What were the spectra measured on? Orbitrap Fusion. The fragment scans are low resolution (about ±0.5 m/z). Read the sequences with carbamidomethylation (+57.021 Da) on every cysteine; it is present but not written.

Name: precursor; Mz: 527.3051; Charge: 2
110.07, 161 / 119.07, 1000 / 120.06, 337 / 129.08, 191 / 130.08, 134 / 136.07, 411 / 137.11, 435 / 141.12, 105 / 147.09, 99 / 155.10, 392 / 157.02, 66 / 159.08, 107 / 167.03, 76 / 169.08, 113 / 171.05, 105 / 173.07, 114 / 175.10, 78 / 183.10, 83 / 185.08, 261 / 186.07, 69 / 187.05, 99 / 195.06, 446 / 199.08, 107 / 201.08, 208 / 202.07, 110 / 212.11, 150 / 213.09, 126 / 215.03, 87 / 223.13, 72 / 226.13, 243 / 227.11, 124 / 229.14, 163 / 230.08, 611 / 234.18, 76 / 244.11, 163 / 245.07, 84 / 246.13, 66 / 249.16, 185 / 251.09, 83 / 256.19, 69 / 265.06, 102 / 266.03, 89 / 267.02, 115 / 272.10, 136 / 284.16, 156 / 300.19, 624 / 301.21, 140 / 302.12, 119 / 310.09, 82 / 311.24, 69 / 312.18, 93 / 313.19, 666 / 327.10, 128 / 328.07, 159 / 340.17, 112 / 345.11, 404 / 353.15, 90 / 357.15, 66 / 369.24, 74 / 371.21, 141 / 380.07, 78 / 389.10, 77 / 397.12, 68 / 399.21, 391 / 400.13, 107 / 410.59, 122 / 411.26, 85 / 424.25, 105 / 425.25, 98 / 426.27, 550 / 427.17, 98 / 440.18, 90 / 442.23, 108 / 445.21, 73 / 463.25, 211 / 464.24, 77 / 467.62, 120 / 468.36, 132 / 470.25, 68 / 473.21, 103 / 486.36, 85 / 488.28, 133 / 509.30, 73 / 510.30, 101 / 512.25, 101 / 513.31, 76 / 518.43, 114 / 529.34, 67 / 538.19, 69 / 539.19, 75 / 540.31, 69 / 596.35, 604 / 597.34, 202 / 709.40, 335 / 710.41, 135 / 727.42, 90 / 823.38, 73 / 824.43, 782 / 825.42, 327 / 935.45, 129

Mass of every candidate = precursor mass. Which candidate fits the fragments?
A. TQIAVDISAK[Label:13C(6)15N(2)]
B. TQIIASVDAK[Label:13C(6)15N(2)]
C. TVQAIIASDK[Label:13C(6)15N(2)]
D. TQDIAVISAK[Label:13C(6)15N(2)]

D fits best.

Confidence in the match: firm
Peak labels: 155.10 -> y1, 226.13 -> y2, 313.19 -> y3, 426.27 -> y4, 596.35 -> y6, 709.40 -> y7, 824.43 -> y8, 230.08 -> b2, 345.11 -> b3, 529.34 -> b5, 137.11 -> y1-H2O, 935.45 -> y9-NH3, 212.11 -> b2-H2O, 327.10 -> b3-H2O, 328.07 -> b3-NH3, 440.18 -> b4-H2O, 512.25 -> b5-NH3, 518.43 -> prec-H2O^2, 427.17 -> y4 isotope, 597.34 -> y6 isotope, 710.41 -> y7 isotope, 825.42 -> y8 isotope